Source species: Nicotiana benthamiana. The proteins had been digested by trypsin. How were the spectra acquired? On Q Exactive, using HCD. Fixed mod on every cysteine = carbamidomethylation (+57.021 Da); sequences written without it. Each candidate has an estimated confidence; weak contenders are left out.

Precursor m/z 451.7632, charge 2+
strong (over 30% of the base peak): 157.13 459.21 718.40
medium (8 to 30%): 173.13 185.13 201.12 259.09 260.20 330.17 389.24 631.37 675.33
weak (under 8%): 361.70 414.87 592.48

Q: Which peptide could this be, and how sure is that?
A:
#1 AISLEEIK	0.98

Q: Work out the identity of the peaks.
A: y2 (260.20), y3 (389.24), y5 (631.37), y6 (718.40), b2 (185.13), a2 (157.13), int. IS-28 (173.13), int. IS (201.12), int. EE (259.09), int. SLE (330.17), int. SLEE (459.21)

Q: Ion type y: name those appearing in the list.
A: y2, y3, y5 and y6.

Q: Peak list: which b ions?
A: b2.